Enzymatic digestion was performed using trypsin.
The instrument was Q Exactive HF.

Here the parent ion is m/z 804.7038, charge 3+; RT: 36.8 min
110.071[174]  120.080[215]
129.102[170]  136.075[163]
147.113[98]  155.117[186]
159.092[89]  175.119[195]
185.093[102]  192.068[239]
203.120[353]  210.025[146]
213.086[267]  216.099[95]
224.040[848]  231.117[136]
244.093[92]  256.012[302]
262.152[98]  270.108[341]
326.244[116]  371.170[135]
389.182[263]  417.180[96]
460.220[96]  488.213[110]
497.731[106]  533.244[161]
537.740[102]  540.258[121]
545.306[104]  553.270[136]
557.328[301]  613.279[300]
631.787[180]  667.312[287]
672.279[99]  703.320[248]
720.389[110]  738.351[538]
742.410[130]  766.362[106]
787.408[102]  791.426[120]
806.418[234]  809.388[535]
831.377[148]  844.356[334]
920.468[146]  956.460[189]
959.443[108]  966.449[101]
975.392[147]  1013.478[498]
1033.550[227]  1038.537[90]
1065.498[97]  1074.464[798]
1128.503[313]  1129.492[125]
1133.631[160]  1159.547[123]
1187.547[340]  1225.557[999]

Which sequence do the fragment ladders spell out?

Precursor neutral mass is 2411.090 Da (m/z 804.7038, charge state 3+).

Take water plus a proton (19.018) as the start and read the y series from the C-terminus:
y1 175.119: +156.101 = R
y2 262.152: +87.033 = S
y4 553.270: +291.118 = a gap that may be Q + Y (this step gives no order)
y5 667.312: +114.042 = N
y6 738.351: +71.039 = A
y7 809.388: +71.037 = A
y8 956.460: +147.072 = F
y9 1013.478: +57.018 = G
y10 1128.503: +115.025 = D
y11 1225.557: +97.054 = P
Remaining mass between the last y ion and MH+: 1186.54 = an unassigned stretch

b series read N-terminus first; origin at a proton (1.007):
b2 231.117: +230.110 = a gap that may be E + T, or M + V (this step gives no order)
b ion 540.258: +309.141 = an unassigned stretch
b ion 703.320: +163.062 = Y
b ion 831.377: +128.057 = Q
b ion 959.443: +128.066 = Q
b ion 1074.464: +115.021 = D
b ion 1187.547: +113.083 = L/I

The steps fix <gap 230.110><gap 309.141>YQQDLPDGFAAN<gap 291.118>SR, where a mass stands for residues that they leave open. Any L could be I.

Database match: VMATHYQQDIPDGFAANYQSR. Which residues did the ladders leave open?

230.110 = VM (calculated 230.109)
309.141 = ATH (calculated 309.144)
291.118 = YQ (calculated 291.122)
Peptide mass: 2411.096 Da (calculated).

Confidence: high
Fragment ions: Imm-H 110.071 | Imm-F 120.080 | Imm-Y 136.075 | y1 175.119 | int PD-CO 185.093 | a2 203.120 | int PD 213.086 | int QS 216.099 | b2 231.117 | int QD 244.093 | y2 262.152 | int PDG 270.108 | int PDGFA 488.213 | b9++ 537.740 | b5 540.258 | y4 553.270 | y11++ 613.279 | y5 667.312 | b6 703.320 | y6 738.351 | y7 809.388 | b7 831.377 | y8 956.460 | b8 959.443 | y9 1013.478 | b9 1074.464 | y10 1128.503 | a10 1159.547 | b10 1187.547 | y11 1225.557